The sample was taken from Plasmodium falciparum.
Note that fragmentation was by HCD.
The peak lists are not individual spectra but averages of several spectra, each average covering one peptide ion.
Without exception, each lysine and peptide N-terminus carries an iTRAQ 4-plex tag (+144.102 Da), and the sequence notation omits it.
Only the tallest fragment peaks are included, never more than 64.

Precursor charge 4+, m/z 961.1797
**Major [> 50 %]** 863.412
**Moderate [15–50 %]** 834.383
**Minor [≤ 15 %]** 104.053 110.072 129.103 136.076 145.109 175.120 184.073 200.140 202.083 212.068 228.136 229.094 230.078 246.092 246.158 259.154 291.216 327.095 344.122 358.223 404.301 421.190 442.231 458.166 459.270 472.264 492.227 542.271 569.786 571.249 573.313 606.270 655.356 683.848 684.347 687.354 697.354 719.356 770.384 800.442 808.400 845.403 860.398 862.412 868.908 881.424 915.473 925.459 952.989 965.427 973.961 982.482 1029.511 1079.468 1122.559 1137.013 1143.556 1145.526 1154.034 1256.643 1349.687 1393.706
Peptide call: M[Oxidation]EANLDMNNDNINNDNINNDHLNNDNINNVAR
Match confidence: almost certain, 99%
Could also be: none
Elemental formula: C148[13C]3H241N52[15N]O61S2
Calculated mass: 3840.6898 Da
Intensity explained: 45%
Bonds covered: 22 of 31
Interpreted peaks: 175.120 y1, 246.158 y2, 459.270 y4, 573.313 y5, 800.442 y7, 915.473 y8, 1029.511 y9, 1143.556 y10, 1256.643 y11, 1393.706 y12, 697.354 y12²⁺, 868.908 y15²⁺, 925.459 y16²⁺, 982.482 y17²⁺, 1154.034 y20²⁺, 845.403 y22³⁺, 421.190 b2, 492.227 b3, 606.270 b4, 719.356 b5, 834.383 b6, 965.427 b7, 1079.468 b8, 860.398 y15-NH3²⁺, 973.961 y17-NH3²⁺, 1145.526 y20-NH3²⁺, 542.271 b4-CH4SO, 655.356 b5-CH4SO, 770.384 b6-CH4SO, 344.122 internal-NND, 458.166 internal-NNDN, 104.053 M immonium, 110.072 H immonium, 145.109 cleaved tag